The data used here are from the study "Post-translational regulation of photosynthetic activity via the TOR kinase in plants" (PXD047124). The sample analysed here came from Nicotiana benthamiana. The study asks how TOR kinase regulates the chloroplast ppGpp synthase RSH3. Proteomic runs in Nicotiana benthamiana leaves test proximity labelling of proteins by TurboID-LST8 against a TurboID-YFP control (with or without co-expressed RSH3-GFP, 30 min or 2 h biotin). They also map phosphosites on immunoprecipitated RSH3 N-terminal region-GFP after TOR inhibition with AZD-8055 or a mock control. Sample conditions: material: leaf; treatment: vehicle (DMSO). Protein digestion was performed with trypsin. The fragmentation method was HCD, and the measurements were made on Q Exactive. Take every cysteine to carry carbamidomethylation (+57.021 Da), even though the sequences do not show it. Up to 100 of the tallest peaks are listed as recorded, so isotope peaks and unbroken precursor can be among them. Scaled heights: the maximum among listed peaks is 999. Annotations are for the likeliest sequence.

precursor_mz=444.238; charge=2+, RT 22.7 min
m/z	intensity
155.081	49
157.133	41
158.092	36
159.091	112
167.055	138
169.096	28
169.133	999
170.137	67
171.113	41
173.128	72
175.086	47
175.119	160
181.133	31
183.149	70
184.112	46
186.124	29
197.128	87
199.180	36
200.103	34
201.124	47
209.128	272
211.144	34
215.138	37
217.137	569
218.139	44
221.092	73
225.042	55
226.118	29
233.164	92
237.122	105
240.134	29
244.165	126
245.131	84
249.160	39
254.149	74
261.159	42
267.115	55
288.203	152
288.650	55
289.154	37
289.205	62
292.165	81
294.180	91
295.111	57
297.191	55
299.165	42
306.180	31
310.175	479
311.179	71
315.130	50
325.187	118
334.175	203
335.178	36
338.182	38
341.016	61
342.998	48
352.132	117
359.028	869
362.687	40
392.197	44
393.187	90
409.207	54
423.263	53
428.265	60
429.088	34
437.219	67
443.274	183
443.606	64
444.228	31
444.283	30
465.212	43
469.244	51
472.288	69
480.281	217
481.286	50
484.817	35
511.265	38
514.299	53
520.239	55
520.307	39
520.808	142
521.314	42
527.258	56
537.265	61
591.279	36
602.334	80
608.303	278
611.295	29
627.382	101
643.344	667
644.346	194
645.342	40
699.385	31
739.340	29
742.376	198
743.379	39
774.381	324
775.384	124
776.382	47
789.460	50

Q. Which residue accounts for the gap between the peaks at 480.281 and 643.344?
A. They sit 163.063 apart, and that matches tyrosine (Y) (residue mass 163.063).

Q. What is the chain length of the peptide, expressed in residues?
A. 7 amino acid residues.

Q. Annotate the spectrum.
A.
643.344  y5
217.137  a2
310.175  y2
774.381  y6
480.281  y4
334.175  internal YGI
644.346  y5 M+1
775.384  y6 M+1
352.132  internal MYG
245.131  b2
292.165  y2-H2O
311.179  y2 M+1
437.219  a4
423.263  y3
481.286  y4 M+1
776.382  y6 M+2
218.139  a2 M+1
465.212  b4
335.178  internal YGI M+1

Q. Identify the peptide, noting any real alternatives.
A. LMYGIYK
Assignment confidence: very likely, 95%

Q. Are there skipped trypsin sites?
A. Missed cleavages: none.

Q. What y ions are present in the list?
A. y2, y3, y4, y5 and y6.